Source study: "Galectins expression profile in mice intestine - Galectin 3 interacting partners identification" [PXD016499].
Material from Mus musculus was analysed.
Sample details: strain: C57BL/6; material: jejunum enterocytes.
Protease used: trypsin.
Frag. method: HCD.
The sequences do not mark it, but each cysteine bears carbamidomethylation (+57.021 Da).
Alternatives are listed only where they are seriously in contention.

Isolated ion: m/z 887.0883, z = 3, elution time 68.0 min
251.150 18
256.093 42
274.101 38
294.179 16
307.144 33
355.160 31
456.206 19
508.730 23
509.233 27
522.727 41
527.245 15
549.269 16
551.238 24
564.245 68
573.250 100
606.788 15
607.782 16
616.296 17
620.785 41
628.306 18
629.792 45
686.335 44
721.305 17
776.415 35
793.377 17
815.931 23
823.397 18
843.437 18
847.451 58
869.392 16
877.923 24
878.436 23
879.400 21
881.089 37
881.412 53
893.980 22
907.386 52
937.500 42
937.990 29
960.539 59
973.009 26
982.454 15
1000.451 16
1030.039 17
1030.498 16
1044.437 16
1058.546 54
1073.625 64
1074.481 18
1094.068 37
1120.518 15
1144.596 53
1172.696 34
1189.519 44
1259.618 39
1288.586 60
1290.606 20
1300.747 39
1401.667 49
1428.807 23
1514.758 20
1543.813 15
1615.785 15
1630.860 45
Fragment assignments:
y2+: 307.144
y8++: 509.233
b8++: 522.727
y4+: 549.269
b9-H2O++: 564.245
b9++: 573.250
b10-H2O++: 620.785
b10++: 629.792
b11++: 686.335
b6+: 721.305
b13++: 793.377
precursor-H2O+++: 881.089
precursor-NH3+++: 881.412
b7+: 907.386
b17-H2O++: 982.454
y8-NH3+: 1000.451
b8+: 1044.437
y9+: 1074.481
b19++: 1120.518
y10+: 1189.519
y11+: 1288.586
y12+: 1401.667
y13+: 1514.758
y14+: 1615.785
Peptide: RCEAFGWHTIIVDGH(ox)SVEELCK
P(correct): 70%